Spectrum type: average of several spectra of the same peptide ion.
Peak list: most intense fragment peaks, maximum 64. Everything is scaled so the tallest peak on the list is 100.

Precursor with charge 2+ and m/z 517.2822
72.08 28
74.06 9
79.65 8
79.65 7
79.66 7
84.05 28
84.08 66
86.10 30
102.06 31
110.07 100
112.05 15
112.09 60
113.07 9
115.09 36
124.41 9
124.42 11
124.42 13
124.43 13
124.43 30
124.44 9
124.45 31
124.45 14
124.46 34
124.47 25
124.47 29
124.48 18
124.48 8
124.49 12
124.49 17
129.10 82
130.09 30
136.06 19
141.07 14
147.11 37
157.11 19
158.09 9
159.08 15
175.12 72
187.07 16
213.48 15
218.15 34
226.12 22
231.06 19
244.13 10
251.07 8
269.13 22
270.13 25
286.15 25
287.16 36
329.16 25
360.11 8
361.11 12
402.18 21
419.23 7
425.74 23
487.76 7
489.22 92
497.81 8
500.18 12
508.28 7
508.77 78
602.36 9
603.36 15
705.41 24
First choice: RGDKSMALR
Match confidence: very likely, 90%
Also possible: none
Modifications: none
Chemical formula: C41H76N16O13S
Calculated mass: 1032.5498 Da
Cleavages seen: 2 of 8
Protein: Small ribosomal subunit protein uS7 (rpsG, P02359)
Taxon: Escherichia coli
Ions assigned: 175.12 y1; 705.41 y6; 329.16 b3; 157.11 y1-H2O; 158.09 y1-NH3; 508.28 prec-H2O++; 508.77 prec-NH3++; 84.08 imm K-NH3; 86.10 imm L/I; 112.09 imm R-NH3

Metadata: Sample species: Escherichia coli. Peptides were fragmented with HCD.